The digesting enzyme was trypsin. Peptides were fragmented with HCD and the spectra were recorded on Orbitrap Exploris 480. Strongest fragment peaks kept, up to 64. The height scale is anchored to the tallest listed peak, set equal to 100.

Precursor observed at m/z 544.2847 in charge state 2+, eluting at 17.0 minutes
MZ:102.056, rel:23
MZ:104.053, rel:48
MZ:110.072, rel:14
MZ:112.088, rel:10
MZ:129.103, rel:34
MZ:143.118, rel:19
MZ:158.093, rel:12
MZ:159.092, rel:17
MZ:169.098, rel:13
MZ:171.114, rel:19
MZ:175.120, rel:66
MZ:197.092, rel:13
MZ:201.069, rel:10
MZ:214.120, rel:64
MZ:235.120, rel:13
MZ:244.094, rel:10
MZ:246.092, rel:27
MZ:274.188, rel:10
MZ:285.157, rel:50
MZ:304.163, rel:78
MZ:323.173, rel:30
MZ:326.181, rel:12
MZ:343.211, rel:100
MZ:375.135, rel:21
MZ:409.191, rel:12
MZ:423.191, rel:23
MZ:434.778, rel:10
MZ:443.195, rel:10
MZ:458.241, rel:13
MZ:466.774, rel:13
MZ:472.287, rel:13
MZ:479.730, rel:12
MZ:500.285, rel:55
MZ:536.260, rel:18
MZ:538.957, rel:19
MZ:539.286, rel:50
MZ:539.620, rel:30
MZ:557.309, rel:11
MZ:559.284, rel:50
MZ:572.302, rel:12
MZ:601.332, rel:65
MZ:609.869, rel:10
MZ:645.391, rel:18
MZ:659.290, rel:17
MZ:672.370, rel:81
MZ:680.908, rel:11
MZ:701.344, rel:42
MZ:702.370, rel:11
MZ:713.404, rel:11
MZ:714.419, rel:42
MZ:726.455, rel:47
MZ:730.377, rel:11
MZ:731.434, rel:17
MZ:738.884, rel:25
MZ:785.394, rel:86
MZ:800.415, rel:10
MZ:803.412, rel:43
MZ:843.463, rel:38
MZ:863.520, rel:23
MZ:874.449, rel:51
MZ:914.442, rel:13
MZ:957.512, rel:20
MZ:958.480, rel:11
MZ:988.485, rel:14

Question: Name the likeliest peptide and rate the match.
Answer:
  VNAMITDPAR [99%]

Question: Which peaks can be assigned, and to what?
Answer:
immonium M 104.05
immonium R-NH3 112.09
y1-NH3 158.09
y1 175.12
b2-NH3 197.09
b2 214.12
b3 285.16
y3-NH3 326.18
y3 343.21
y4 458.24
y5 559.28
y6 672.37
y7-H2O 785.39
y7 803.41
y8 874.45
y9 988.49

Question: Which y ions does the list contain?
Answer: y1, y3, y4, y5, y6, y7, y8 and y9.

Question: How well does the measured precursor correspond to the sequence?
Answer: The m/z calculates to 544.2819, so the error is +5.2 ppm.

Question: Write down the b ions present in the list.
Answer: b2 and b3.

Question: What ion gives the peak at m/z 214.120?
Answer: Peak at m/z 214.120, assigned b2: the first 2 residues (VN), charge 1+.